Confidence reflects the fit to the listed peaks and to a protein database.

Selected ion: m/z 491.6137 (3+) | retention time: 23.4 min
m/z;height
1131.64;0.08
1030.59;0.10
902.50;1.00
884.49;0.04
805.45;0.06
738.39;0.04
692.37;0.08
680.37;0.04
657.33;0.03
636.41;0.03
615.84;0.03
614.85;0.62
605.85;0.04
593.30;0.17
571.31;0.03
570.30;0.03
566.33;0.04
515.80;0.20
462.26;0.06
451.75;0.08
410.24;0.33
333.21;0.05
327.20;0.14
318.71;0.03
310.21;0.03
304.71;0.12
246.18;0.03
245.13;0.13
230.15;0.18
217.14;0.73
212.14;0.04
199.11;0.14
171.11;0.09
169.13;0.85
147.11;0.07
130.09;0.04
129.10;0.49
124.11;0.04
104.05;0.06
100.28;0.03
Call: LMPTKPLVMESVK - near certain, 99%
Modifications: none
Molecular formula: C66H117N15O18S2
Calculated monoisotopic mass: 1471.8142 Da
Error: +3.4 ppm
Intensity explained: 82%
Backbone bonds with an ion: 12 of 12
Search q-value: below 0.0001
From protein: Elongation factor 1-alpha (tuf, Q6LXI1)
Residues: 386-398
Species: Methanococcus maripaludis
Fragment ions: 104.05 is M immonium; 129.10 is y1-18; 130.09 is y1-17; 147.11 is y1; 171.11 is internal PT-28; 199.11 is internal PT; 212.14 is internal TK-18; 217.14 is a2; 230.15 is internal TK; 245.13 is b2; 246.18 is y2; 310.21 is internal PLV; 327.20 is internal PTK; 333.21 is y3; 410.24 is y11^3; 451.75 is y8^2; 462.26 is y4; 515.80 is y9^2; 566.33 is y10^2; 570.30 is internal PLVME; 593.30 is y5; 605.85 is y11-18^2; 614.85 is y11^2; 636.41 is internal PTKPLV; 657.33 is internal PLVMES; 680.37 is y12^2; 692.37 is y6; 805.45 is y7; 884.49 is y8-18; 902.50 is y8; 1030.59 is y9; 1131.64 is y10

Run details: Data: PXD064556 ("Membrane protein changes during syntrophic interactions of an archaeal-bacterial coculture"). Species in the dataset: Nitratidesulfovibrio vulgaris str. Hildenborough and Methanococcus maripaludis S2. Experimental condition: treatment: monoculture; material: whole cells; medium: CCMA medium, anaerobic, 37 °C; time: stationary phase. Digestion enzyme: trypsin. Measured on Orbitrap Exploris 480 (HCD).